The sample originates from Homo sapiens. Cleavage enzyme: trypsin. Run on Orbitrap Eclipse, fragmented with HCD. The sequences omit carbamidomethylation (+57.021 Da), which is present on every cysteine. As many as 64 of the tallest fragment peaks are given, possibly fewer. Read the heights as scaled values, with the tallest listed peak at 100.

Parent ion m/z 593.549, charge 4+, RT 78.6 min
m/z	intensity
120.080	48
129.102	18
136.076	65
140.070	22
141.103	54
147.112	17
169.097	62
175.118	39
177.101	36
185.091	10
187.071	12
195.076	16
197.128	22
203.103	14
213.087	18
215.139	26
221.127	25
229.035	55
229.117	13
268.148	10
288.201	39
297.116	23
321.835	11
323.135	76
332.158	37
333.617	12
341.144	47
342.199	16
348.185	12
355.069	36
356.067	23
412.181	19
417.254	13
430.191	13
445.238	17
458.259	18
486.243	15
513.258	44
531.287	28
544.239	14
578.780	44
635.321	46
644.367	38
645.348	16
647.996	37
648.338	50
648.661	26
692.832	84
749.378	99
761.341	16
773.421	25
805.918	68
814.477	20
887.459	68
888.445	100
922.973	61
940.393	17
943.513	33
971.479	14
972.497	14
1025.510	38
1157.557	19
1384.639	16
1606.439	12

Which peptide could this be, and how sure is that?
ETQAPAYLIDLMHDKNNEIR
Confidence: high

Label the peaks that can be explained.
imm Y (136.076), int AP-CO (141.103), int AP (169.097), y1 (175.118), a2 (203.103), b2-H2O (213.087), int ID (229.117), y2 (288.201), int PAY (332.158), b3-H2O (341.144), int LID (342.199), b4-H2O (412.181), y3 (417.254), b4 (430.191), y8^2+ (513.258), y4 (531.287), y9^2+ (578.780), y10^2+ (635.321), y16^3+ (647.996), y11^2+ (692.832), y12^2+ (749.378), b7 (761.341), y6 (773.421), y13^2+ (805.918), y14^2+ (887.459), y7 (888.445), y15^2+ (922.973), y16^2+ (971.479), y8 (1025.510), y11 (1384.639)

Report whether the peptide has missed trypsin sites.
1 missed: after K15.

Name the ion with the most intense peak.
The ion at m/z 888.445 is y7, corresponding to the last 7 residues (DKNNEIR), charge 1+.